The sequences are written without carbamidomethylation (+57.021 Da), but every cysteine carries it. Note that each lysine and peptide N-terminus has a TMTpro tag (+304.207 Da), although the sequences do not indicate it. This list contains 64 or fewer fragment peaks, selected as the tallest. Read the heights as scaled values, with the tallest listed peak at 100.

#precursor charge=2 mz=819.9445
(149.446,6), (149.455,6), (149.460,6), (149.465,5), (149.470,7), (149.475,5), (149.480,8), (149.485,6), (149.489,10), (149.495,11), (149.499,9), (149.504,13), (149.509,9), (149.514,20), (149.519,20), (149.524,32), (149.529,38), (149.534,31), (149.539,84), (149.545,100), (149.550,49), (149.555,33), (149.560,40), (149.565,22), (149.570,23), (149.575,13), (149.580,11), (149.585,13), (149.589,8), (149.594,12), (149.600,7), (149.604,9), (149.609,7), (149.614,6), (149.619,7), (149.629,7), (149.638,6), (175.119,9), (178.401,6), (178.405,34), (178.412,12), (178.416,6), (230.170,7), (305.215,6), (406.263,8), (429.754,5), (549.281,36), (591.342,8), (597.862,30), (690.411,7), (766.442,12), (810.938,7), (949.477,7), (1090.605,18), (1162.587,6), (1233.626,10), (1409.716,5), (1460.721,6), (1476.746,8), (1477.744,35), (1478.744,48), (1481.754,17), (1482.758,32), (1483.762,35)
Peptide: TANVSVVDLTCR
Confidence in the match: leaning
Measured neutral mass: 1637.874 Da
Assigned peaks: {"y1": 175.119, "cleaved tag": 305.215, "b1": 406.263, "y4": 549.281, "b3": 591.342, "b4": 690.411, "parent-H2O 2+": 810.938, "y8": 949.477, "b8": 1090.605, "y10": 1162.587, "y11": 1233.626}

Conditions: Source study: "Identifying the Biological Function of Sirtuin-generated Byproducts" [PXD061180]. The sample was sourced from Homo sapiens. Sample conditions: strain: HCT116; material: cell lysate; extract: soluble fraction after 48-58 °C heat gradient; multiplexed treatments: water control, O-acetyl-ADP-ribose, ADP-ribose, nicotinamide, NAD, AMP (1 mM each). Protease used: trypsin. Instrument used: Orbitrap Fusion Lumos. Fragmentation used: HCD.